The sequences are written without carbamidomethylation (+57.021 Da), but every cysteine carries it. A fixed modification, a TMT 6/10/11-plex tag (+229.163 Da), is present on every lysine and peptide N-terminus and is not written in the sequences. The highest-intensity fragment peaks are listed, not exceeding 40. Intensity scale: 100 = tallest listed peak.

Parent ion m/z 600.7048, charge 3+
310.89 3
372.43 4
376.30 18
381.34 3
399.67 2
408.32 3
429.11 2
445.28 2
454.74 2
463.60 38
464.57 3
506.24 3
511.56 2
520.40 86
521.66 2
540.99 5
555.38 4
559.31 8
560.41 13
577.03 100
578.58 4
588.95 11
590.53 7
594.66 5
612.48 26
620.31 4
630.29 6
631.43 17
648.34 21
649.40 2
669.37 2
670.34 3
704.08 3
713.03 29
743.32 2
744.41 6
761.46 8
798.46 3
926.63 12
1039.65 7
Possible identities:
1. IVIDQQLLANSK (confidence 99%)
Modifications: only the fixed ones; Elemental formula: C75[13C]8H144N18[15N]2O23; Mass error: +0.2 ppm; Protein match: Myb-like domain-containing protein (PAPYR_9068, A0ABQ8U989); Organism: Paratrimastix pyriformis
Assigned peaks: y1 at 376.30, y5(2+) at 381.34, y2-18 at 445.28, b6(2+) at 463.60, b7(2+) at 520.40, b3 at 555.38, y3-18 at 559.31, y3-17 at 560.41, b8(2+) at 577.03, b9(2+) at 612.48, y4-18 at 630.29, y4-17 at 631.43, y4 at 648.34, y4 iso1 at 649.40, b10(2+) at 669.37, b4 at 670.34, b11-18(2+) at 704.08, b11(2+) at 713.03, y5-17 at 744.41, y5 at 761.46, b5 at 798.46, b6 at 926.63, b7 at 1039.65

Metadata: The biological source of the sample is Paratrimastix pyriformis. The sample: material: cells; tmt channels: differential centrifugation subcellular fractions (LOPIT). Proteins were proteolysed with trypsin. Instrument and fragmentation method: Orbitrap Fusion, CID. Fragment m/z values are accurate only to about 0.5.